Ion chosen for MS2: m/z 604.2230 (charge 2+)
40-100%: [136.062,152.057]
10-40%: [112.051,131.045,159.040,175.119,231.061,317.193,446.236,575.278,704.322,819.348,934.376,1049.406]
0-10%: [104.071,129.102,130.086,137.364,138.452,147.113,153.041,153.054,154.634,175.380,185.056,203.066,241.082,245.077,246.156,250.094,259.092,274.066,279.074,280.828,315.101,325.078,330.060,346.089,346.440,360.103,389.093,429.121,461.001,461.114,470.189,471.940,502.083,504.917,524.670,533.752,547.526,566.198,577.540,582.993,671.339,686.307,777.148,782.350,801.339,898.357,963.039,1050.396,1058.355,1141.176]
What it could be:
- [Carbamyl]-N[Deamidated]DDDEEEAAR (99%)
Molecular formula: C44H66N14O26
Precursor error: +3.5 ppm
Intensity explained: 50%
Order taken from the database: none
Matched peaks: y1+ 175.119, y2+ 246.156, y3+ 317.193, y4+ 446.236, y5+ 575.278, y6+ 704.322, y7+ 819.348, y8+ 934.376, y9+ 1049.406, b1+ 159.040, b2+ 274.066, b3+ 389.093, y6-H2O+ 686.307, y7-H2O+ 801.339, a1+ 131.045, DD-CO internal 203.066, DD internal 231.061, EE-H2O internal 241.082, DE internal 245.077, EE internal 259.092, DDD internal 346.089, DDE internal 360.103

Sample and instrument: The sample derives from Homo sapiens. The sample: method: Q Exactive. Enzyme: trypsin. The fragments were produced by HCD.